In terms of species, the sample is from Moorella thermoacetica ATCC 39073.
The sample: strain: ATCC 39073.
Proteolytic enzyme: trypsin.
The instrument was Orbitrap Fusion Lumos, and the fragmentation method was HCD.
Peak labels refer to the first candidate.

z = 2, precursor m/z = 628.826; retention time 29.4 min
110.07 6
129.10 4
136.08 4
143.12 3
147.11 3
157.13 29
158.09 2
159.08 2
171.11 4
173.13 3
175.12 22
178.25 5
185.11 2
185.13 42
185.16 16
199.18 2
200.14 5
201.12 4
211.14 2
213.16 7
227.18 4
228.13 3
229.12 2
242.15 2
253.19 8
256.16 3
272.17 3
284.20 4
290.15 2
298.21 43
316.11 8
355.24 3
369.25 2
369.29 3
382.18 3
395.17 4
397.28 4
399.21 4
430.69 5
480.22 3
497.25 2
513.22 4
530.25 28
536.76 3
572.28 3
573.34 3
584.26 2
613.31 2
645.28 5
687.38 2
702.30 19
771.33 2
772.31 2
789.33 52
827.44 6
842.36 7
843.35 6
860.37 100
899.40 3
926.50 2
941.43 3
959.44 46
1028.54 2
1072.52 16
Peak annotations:
- 860.37: y8
- 789.33: y7
- 959.44: y9
- 298.21: b3
- 185.13: b2
- 157.13: a2
- 530.25: y4
- 175.12: y1
- 702.30: y6
- 1072.52: y10
- 185.16: internal LV-CO
- 842.36: y8-H2O
- 213.16: internal LV
- 843.35: y8-NH3
- 110.07: imm H
- 645.28: y5
- 430.69: y8²⁺
- 513.22: y4-NH3
- 171.11: internal VA
- 399.21: y3
- 397.28: b4
- 395.17: y7²⁺
- 227.18: internal LL
- 284.20: internal LVA
- 143.12: internal VA-CO
- 480.22: y9²⁺
- 369.29: a4
- 536.76: y10²⁺
- 382.18: y3-NH3
- 941.43: y9-H2O
- 772.31: y7-NH3
- 158.09: y1-NH3
- 159.08: internal AS
- 771.33: y7-H2O
- 199.18: internal LL-CO
Likeliest peptide: ALLVASGDMSHR, confident, 99%
Elemental formula: C52H89N17O17S; Matched intensity: 84%; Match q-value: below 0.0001; Residues whose order the peaks leave open: A1-L2, S10-H11